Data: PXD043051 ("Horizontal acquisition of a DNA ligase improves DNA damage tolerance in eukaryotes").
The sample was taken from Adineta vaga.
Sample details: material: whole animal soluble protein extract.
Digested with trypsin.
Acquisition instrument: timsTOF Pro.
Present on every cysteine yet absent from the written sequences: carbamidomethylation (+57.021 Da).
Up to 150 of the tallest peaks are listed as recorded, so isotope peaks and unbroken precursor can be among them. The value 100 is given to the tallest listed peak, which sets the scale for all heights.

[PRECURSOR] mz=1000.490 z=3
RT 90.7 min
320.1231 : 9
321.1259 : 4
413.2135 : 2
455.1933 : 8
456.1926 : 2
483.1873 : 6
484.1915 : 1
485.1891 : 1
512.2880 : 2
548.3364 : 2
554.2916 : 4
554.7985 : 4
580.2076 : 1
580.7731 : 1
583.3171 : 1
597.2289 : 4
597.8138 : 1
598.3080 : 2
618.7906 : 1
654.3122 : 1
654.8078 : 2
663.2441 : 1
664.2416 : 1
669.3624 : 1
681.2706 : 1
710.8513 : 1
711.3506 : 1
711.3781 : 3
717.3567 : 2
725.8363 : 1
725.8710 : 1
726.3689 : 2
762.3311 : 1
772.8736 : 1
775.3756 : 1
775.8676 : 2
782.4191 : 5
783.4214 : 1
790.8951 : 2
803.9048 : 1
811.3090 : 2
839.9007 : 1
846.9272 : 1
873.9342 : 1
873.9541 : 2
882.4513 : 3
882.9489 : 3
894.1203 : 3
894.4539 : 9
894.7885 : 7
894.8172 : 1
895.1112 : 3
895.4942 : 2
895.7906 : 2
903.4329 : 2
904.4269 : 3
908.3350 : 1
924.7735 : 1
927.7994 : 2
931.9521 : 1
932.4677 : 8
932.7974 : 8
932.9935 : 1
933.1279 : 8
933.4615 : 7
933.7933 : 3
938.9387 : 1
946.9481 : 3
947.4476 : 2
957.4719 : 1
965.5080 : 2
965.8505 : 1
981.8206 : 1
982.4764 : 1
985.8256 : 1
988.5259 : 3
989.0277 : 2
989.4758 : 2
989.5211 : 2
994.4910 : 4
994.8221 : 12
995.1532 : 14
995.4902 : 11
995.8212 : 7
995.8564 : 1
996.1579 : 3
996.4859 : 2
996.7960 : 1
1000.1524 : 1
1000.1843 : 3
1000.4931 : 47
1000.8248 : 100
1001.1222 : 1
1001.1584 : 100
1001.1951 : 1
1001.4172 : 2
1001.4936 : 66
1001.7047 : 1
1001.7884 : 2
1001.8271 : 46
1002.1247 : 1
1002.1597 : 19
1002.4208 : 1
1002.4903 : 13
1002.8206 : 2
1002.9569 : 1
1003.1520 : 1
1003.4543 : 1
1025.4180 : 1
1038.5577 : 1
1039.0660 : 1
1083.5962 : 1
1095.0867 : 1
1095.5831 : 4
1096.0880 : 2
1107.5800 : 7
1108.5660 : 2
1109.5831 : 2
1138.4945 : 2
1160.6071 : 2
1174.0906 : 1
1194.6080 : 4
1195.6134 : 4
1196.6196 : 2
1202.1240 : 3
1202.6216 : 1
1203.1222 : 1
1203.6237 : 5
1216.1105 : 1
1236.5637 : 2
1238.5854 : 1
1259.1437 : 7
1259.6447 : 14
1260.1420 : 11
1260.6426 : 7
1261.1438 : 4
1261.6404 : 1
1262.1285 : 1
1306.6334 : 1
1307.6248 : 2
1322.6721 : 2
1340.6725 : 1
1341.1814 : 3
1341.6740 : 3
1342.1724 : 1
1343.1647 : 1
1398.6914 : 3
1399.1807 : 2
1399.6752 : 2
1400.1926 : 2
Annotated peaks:
1001.1584,prec^3 M+2
1000.8248,prec^3 M+1
1001.4936,prec^3 M+3
1000.4931,prec^3
995.1532,prec-NH3^3 M+1
994.8221,prec-NH3^3
995.4902,prec-NH3^3 M+2
320.1231,b(3)
894.4539,y(24)^3 M+1
1107.5800,y(10)
894.7885,y(24)^3 M+2
995.8212,prec-NH3^3 M+3
782.4191,y(7)
1195.6134,y(11) M+1
321.1259,b(3) M+1
994.4910,prec-H2O^3
554.2916,y(10)^2
554.7985,y(10)^2 M+1
1194.6080,y(11)
882.9489,y(16)^2 M+1
1341.6740,y(24)^2 M+2
894.1203,y(24)^3
711.3781,y(6)
882.4513,y(16)^2
988.5259,y(18)^2
1341.1814,y(24)^2 M+1
989.0277,y(18)^2 M+1
1236.5637,b(11)
811.3090,b(7)
512.2880,y(4)
989.5211,y(18)^2 M+2
895.4942,y(8)
726.3689,y(13)^2 M+1
413.2135,y(3)
1196.6196,y(11) M+2
717.3567,y(13)-NH3^2
1307.6248,b(12)
1322.6721,y(12)
1342.1724,y(24)^2 M+3
783.4214,y(7) M+1
1095.0867,y(20)^2
583.3171,y(5)
908.3350,b(8)-NH3
725.8710,y(13)^2
1340.6725,y(24)^2
597.8138,y(11)^2
873.9342,y(16)-NH3^2
846.9272,y(15)^2
Best candidate: GFDFNT[Dehydrated]M[Oxidation]NVLVALEQQSPDIAQAVHEK (fairly confident)
Mods: dehydration on T6 and oxidation on M7; Elemental formula: C132H203N35O43S; Matched intensity: 60%; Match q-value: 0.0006; Precursor neutral mass: 2998.448 Da; Order not fixed by the main ion series: G1-D3, F4-M7, N8-V9, L10-V11, L13-E14, P18-D19, H25-K27